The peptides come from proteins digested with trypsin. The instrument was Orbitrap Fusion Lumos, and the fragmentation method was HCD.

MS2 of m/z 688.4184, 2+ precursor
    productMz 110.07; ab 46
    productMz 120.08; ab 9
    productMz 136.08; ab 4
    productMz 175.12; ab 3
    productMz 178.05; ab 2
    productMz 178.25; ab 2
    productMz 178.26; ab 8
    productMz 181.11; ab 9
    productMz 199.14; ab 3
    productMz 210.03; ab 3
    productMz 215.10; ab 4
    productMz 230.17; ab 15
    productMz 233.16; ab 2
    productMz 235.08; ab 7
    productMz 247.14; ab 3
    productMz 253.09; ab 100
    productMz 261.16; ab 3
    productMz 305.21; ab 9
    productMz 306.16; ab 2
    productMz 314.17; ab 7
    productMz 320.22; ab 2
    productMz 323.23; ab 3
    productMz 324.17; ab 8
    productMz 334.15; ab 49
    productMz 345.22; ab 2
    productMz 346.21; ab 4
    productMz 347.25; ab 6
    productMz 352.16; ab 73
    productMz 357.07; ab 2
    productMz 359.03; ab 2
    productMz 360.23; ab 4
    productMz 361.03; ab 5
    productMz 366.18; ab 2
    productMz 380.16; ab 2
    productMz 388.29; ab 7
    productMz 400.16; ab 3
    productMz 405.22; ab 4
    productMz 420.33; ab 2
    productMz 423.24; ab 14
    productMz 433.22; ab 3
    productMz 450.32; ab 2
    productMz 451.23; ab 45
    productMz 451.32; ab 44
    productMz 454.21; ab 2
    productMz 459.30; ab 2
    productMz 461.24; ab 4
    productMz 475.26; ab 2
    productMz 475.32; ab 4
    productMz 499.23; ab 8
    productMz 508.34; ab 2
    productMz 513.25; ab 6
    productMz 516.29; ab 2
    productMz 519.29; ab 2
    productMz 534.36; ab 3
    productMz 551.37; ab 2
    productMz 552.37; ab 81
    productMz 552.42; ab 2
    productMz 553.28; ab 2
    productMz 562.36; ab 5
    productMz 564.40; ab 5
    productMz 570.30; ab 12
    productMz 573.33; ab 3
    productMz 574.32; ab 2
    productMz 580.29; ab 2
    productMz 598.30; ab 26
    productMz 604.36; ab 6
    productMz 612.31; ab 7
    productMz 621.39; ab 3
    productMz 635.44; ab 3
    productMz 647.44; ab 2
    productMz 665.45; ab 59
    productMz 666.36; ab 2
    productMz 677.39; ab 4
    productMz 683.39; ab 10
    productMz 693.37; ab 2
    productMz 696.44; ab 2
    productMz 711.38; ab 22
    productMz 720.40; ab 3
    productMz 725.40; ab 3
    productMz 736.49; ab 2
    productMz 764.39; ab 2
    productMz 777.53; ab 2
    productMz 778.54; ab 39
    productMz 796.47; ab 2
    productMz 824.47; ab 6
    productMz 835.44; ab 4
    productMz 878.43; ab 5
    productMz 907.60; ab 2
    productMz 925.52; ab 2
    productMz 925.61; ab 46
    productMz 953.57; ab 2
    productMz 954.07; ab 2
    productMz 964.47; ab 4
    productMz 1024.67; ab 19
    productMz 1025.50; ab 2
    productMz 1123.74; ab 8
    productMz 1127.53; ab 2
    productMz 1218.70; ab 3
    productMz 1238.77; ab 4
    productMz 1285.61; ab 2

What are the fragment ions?
y1 at 451.32, y2 at 552.37, y3 at 665.45, y4 at 778.54, y5 at 925.61, y6 at 1024.67, y7 at 1123.74, y8 at 1238.77, b2 at 253.09, b3 at 352.16, b4 at 451.23, b5 at 598.30, b6 at 711.38, b7 at 824.47, b8 at 925.52, y2-H2O at 534.36, y3-H2O at 647.44, y5-H2O at 907.60, b2-H2O at 235.08, b3-H2O at 334.15, b4-H2O at 433.22, b5-H2O at 580.29, b6-H2O at 693.37, a3 at 324.17, a4 at 423.24, a5 at 570.30, a6 at 683.39, a7 at 796.47, int(VV) at 199.14, int(DV) at 215.10, int(FL-CO) at 233.16, int(VF) at 247.14, int(FL) at 261.16, int(DVV) at 314.17, int(VVF) at 346.21, int(VFL) at 360.23, int(VVFL) at 459.30, int(DVVF) at 461.24, imm. H at 110.07, imm. F at 120.08, cleaved tag at 305.21

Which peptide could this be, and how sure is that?
HDVVFLITK(+304.21) (secure, 99%)

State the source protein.
Clathrin heavy chain 1 (Cltc, Q68FD5), residues 270 to 278 (not unique: other genes encoding it, 1).

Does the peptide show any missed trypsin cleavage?
No.

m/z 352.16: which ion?
The signal at m/z 352.16 is annotated b3: the first 3 residues (HDV), charge 1+.